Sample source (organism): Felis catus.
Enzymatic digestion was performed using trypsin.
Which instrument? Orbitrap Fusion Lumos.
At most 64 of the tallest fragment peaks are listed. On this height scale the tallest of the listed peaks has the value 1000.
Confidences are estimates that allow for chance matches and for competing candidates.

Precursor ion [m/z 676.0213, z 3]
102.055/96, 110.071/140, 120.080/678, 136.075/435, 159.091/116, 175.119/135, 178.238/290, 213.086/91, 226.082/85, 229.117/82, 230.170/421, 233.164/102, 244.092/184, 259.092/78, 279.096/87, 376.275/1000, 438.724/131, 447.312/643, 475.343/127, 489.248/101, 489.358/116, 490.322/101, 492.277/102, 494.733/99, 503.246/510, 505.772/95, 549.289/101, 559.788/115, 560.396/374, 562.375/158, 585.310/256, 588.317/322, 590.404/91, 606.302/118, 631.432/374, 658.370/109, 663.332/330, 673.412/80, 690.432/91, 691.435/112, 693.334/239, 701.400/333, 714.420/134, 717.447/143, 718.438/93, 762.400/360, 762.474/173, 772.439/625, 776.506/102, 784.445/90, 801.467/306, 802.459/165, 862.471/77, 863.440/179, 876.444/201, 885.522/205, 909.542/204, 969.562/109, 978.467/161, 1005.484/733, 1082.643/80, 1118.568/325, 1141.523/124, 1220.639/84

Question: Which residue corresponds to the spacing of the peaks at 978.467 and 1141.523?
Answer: They sit 163.056 apart, and that matches tyrosine (Y) (residue mass 163.063).

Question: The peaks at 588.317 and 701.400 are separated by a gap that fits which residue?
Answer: The distance between the peaks is 113.083, which fits the residue mass of leucine or isoleucine (L/I), 113.084.

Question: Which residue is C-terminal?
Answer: It is arginine (R).

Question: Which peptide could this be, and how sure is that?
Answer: [+229.1629]-SDGVLALYN[+0.9840]GLSASLC[+57.0215]R [almost certain, 99%]

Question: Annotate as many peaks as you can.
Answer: {"772.44": "b6", "136.08": "imm. Y", "230.17": "cleaved tag", "701.40": "b5", "663.33": "y12^2+", "588.32": "b4", "693.33": "y6", "885.52": "b7", "863.44": "y8", "978.47": "y9", "175.12": "y1", "1141.52": "y10", "606.30": "y5", "489.25": "b3", "1220.64": "b10", "673.41": "a5"}

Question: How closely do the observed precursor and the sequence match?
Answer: Compared with the calculated m/z (676.0207), the error amounts to +0.8 ppm.

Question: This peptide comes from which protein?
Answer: Large ribosomal subunit protein bL12 oligomerization domain-containing protein (MRPL12, A0ABI7ZN58), residues 183 to 199.

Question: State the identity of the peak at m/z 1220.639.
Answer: The annotation at m/z 1220.639 is b10, which stands for the first 10 residues (SDGVLALYNG), charge 1+.